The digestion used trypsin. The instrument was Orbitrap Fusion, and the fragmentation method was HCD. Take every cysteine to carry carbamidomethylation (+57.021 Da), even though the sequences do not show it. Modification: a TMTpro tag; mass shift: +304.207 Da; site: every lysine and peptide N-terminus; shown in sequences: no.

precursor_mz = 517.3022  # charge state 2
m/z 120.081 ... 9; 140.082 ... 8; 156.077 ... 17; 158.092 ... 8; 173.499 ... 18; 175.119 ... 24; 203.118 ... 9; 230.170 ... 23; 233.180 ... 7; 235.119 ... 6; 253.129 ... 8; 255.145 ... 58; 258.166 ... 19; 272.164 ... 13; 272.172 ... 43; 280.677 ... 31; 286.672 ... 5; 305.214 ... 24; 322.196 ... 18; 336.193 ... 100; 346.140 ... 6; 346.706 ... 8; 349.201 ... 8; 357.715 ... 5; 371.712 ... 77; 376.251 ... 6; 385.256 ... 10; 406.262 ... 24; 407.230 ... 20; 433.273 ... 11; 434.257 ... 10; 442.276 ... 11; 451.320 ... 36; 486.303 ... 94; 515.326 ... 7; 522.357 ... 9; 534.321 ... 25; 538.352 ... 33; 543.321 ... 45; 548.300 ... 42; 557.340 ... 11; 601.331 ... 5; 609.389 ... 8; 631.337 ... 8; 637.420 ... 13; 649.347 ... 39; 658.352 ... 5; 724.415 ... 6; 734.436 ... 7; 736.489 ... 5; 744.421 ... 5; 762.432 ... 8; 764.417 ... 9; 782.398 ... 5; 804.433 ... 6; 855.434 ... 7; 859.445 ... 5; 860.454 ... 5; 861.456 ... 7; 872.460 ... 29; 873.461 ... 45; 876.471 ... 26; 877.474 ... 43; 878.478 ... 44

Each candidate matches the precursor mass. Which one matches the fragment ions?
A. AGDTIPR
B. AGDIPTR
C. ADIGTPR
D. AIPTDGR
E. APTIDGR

(A)

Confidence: 0.99
Peaks accounted for:
158.092  y1-NH3
175.119  y1
255.145  y2-NH3
272.172  y2
305.214  tag ion
376.251  b1
385.256  y3
433.273  b2
486.303  y4
548.300  b3
601.331  y5
631.337  b4-H2O
649.347  b4
658.352  y6
734.436  a5
744.421  b5-H2O
762.432  b5